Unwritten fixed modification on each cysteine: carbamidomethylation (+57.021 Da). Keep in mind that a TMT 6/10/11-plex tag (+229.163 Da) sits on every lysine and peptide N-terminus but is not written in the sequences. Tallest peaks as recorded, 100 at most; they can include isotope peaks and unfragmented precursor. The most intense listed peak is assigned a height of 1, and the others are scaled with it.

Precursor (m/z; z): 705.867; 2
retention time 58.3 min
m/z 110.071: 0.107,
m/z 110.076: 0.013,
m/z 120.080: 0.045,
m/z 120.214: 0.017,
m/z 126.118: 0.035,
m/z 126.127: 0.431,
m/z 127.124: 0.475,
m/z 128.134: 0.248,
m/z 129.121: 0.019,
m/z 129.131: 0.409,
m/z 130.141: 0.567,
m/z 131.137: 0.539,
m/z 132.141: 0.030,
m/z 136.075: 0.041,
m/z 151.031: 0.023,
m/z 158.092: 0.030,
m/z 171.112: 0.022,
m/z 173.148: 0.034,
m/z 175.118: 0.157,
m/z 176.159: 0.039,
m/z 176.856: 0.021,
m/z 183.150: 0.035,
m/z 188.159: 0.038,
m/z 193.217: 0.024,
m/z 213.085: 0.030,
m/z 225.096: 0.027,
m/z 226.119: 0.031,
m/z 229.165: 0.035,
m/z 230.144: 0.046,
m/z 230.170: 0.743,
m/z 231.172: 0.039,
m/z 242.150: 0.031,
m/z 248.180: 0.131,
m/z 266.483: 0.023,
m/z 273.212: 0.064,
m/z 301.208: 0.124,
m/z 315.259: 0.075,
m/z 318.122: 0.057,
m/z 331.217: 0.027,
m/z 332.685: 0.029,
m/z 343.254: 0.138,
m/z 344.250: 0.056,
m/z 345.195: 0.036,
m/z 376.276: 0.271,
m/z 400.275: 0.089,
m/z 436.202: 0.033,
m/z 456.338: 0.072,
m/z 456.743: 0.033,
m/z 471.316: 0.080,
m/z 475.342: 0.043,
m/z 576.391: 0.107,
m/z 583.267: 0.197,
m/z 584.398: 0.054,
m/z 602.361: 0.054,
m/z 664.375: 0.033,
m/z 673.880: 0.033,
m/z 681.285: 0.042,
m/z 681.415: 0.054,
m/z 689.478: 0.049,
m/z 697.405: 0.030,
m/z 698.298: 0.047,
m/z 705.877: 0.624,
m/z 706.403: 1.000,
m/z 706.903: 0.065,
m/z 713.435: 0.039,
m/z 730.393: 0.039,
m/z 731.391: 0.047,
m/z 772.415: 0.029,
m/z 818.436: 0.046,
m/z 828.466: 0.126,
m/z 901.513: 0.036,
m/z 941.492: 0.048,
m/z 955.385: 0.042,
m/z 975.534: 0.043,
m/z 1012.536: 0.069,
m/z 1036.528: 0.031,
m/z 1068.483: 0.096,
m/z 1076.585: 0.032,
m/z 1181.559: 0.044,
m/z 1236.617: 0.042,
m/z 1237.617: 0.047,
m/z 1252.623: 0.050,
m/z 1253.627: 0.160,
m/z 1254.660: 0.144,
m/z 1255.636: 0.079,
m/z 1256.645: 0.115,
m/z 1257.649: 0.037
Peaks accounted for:
imm. F 120.080
tag reporter 126.118
tag reporter 126.127
tag reporter 127.124
tag reporter 128.134
tag reporter 129.131
tag reporter 130.141
tag reporter 131.137
tag reporter+i 132.141
y1-NH3 158.092
y1 175.118
tag ion 230.170
tag ion+i 231.172
a1 315.259
y2-NH3 318.122
b1 343.254
y3 436.202
b2 456.338
y4 583.267
b3 584.398
y5 698.298
b4 713.435
b5 828.466
y7 955.385
b6 975.534
y8 1068.483
b7 1076.585
b8 1236.617
b8+i 1237.617
Leading candidate: ILQEDFTCR (99%)
Mods: only the fixed ones
Formula: C58[13C]4H100N15[15N]O19S
Calculated monoisotopic mass: 1409.7176 Da
Explained intensity: 51%
Backbone bonds with an ion: 8 of 8
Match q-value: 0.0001

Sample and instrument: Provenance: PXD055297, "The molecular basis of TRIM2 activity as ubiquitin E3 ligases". Species in the dataset: Homo sapiens and Mus musculus. Sample conditions: method: TMT isobaric labelling, high pH reversed-phase fractionation, nanoLC-MS/MS DDA; fraction: fraction 11. The protease used was trypsin. Fragmentation | HCD.